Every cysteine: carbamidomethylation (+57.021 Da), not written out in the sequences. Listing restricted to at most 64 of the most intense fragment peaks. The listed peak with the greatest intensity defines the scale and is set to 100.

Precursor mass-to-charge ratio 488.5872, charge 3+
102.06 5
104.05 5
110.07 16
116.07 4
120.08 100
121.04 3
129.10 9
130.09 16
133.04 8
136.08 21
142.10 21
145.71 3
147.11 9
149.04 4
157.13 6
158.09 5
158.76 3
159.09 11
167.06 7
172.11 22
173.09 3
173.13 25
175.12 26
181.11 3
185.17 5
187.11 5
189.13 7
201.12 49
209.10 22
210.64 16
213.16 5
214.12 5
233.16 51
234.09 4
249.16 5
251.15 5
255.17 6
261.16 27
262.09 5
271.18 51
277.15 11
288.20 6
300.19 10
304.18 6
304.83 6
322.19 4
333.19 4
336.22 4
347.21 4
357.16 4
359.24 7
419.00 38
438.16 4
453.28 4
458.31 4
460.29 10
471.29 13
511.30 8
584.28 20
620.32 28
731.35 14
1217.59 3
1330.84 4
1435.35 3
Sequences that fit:
* HAIFDFICTALR, probability 99%
Mods: only the fixed ones; Chemical formula: C67H102N18O17S; Calculated monoisotopic mass: 1462.7391 Da; Intensity explained: 40%; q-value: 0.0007; Order taken from the database: H1-A2, F4-D5
Peak labels:
y1 175.12
y2 288.20
y3 359.24
y4 460.29
y5 620.32
b2 209.10
b3 322.19
b5 584.28
b6 731.35
y1-NH3 158.09
y2-NH3 271.18
b3-H2O 304.18
a2 181.11
imm. H 110.07
imm. F 120.08
imm. C(cam) 133.04

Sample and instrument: For digestion, trypsin was used. Acquired on Q Exactive.